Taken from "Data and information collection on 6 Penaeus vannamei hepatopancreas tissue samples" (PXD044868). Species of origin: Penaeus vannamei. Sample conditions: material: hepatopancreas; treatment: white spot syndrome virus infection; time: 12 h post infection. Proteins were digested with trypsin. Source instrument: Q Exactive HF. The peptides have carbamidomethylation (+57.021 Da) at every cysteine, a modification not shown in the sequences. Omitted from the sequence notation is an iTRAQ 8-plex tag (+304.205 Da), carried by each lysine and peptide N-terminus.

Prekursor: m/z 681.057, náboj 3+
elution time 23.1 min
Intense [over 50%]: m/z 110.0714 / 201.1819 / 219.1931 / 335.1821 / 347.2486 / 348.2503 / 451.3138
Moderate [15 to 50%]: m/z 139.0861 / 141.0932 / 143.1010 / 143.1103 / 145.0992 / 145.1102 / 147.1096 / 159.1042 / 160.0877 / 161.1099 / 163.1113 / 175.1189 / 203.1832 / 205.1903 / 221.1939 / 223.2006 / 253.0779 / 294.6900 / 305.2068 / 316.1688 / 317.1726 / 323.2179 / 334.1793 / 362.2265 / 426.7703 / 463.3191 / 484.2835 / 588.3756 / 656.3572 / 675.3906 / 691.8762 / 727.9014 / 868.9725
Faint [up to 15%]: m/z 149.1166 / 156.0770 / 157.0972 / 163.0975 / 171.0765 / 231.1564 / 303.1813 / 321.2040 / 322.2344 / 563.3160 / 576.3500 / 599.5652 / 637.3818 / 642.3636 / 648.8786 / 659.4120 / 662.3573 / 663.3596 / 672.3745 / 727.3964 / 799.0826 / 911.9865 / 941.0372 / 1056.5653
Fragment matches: y1 = 451.3138, y2 = 588.3756, y2++ = 294.6900, y3 = 659.4120, b2++ = 426.7703, b3++ = 484.2835, b5++ = 563.3160, b6++ = 656.3572, b7++ = 691.8762, b8++ = 727.3964, Imm-H = 110.0714, b8++ isotope = 727.9014
Proposed peptide: KDDGTWAAHK (99%)
Calculated mass: 2040.1521 Da | Explained intensity: 21% | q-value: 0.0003 | Observed mass: 2040.149 Da | Order not shown by the fragments: K1-D2, G4-T5